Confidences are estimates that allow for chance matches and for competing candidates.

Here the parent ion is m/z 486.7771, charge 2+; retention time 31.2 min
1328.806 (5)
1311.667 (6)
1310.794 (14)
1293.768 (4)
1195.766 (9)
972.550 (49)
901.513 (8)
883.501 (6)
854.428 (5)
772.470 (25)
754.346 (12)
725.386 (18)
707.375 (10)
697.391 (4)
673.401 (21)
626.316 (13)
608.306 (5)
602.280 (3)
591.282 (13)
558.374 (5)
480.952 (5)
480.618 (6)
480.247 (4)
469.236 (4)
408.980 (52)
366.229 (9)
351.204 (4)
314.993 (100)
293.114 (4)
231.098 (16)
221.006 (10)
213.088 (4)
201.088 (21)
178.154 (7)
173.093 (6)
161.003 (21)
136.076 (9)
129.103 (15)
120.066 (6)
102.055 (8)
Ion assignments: 102.06 is E immonium | 173.09 is a(2) | 201.09 is b(2) | 558.37 is y(5) | 673.40 is y(6) | 772.47 is y(7) | 883.50 is b(8) | 901.51 is y(8) | 972.55 is p
Putative peptide: AEVDKLRAA [very strong]
Modified residues: none; Mass error: -0.4 ppm; Intensity explained: 27%; Cleavages seen: 5 of 8; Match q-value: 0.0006; From protein: CAP-Gly domain-containing linker protein 2 (CLIP2, Q9UDT6); Taxon: Homo sapiens; Precursor neutral mass: 971.540 Da; Residues whose order the peaks leave open: K5-A8

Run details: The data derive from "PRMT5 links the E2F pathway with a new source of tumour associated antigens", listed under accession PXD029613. Organism: Homo sapiens. Recorded for this sample: strain: HCT116; material: colon cancer cells. Keep in mind that nobody digested this sample with a protease before measuring it. MS used: Orbitrap Fusion Lumos.